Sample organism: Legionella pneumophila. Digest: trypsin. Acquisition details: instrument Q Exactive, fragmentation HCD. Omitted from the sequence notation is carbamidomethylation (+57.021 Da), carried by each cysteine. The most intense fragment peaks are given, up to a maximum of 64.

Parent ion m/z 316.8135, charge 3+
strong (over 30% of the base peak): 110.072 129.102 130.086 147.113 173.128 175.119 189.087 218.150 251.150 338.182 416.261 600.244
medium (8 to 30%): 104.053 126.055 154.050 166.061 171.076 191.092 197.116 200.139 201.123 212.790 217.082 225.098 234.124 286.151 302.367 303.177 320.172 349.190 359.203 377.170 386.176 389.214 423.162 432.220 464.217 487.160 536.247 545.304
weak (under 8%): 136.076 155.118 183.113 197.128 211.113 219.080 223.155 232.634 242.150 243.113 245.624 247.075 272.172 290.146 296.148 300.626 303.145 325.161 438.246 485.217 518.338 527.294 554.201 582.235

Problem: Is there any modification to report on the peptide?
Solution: Yes. Modification entry: oxidation on M4.

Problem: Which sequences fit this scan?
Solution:
* IHSM[Oxidation]DMAK (prob. 0.99)

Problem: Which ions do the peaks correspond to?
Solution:
ion	m/z
y(1)-H2O	129.102
y(2)	218.150
y(1)	147.113
b(2)	251.150
y(1)-NH3	130.086
imm(H)	110.072
b(3)	338.182
b(5)	600.244
y(3)	349.190
imm(M)	104.053
y(4)	464.217
y(2)-H2O	200.139
b(5)-CH4SO	536.247
y(2)-NH3	201.123
b(3)-H2O	320.172
internal HSM[Oxidation]D	487.160
b(5)²⁺	300.626
b(4)	485.217
b(4)²⁺	243.113
a(2)	223.155
b(5)-H2O	582.235

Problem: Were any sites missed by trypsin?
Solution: Zero.